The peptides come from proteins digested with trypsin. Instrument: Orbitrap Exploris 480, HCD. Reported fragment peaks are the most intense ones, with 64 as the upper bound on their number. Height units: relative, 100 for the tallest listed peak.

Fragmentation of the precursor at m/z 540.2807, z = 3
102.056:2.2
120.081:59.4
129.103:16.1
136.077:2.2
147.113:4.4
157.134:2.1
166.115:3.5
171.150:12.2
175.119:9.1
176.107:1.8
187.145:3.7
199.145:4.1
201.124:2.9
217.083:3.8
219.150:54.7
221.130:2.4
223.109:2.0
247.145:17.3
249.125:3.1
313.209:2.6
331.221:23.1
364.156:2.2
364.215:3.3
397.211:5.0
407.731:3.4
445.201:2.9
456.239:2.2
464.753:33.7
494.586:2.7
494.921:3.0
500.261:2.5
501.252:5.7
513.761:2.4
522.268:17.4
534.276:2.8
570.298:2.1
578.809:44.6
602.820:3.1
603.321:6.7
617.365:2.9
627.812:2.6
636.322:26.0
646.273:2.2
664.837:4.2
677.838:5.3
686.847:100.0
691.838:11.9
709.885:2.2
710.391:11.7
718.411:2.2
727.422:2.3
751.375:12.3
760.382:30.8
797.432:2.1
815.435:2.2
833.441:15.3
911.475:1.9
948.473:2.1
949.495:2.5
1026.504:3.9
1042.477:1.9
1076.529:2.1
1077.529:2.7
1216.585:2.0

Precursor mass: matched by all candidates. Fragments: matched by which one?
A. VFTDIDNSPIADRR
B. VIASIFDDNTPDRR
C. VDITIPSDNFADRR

Choose A, VFTDIDNSPIADRR.

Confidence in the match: high
Explained peaks: {"y12^2+": 686.847, "Imm-F": 120.081, "a2": 219.150, "y10^2+": 578.809, "y8^2+": 464.753, "y13^2+": 760.382, "y11^2+": 636.322, "y2": 331.221, "y9^2+": 522.268, "b2": 247.145, "y13-18^2+": 751.375, "y6-17": 710.391, "y1": 175.119, "y12-18^2+": 677.838, "int(PIAD)": 397.211, "y9-17": 1026.504, "int(TD)": 217.083, "y2^2+": 166.115, "y7^2+": 407.731, "y6^2+": 364.215, "int(FT)": 249.125, "parent-18^3+": 534.276, "y11-17^2+": 627.812, "y2-18": 313.209, "y4-17": 500.261, "int(FT-28)": 221.130, "y6": 727.422, "y8-17^2+": 456.239, "y7-17": 797.432, "y10-17^2+": 570.298, "y8-17": 911.475}